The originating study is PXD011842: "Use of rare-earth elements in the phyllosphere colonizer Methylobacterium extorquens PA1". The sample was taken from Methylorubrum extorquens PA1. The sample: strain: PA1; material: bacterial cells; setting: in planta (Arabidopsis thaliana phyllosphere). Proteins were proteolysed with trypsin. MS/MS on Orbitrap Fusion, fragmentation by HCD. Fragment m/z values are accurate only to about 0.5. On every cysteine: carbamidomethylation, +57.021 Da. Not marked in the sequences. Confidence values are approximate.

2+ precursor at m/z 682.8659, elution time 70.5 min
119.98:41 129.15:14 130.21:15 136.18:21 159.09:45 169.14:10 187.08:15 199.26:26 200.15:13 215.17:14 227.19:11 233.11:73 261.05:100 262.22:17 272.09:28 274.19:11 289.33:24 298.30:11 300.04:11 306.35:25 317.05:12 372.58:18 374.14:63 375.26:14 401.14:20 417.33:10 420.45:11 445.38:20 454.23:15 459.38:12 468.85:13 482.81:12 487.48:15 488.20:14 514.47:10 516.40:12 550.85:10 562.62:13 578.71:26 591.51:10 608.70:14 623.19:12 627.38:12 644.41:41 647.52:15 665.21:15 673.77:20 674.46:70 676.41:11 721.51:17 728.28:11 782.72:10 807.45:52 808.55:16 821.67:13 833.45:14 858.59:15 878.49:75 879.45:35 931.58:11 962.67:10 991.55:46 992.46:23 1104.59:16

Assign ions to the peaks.
272.09 y2; 401.14 y3; 516.40 y4; 644.41 y5; 807.45 y6; 878.49 y7; 991.55 y8; 1104.59 y9; 261.05 b2; 374.14 b3; 487.48 b4; 721.51 b6; 233.11 a2; 459.38 a4; 673.77 precursor-H2O 2+; 119.98 F immonium; 136.18 Y immonium; 375.26 b3 M+1; 808.55 y6 M+1; 879.45 y7 M+1; 992.46 y8 M+1

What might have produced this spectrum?
LFLIAYQDEPR
Estimated confidence: confident, 99%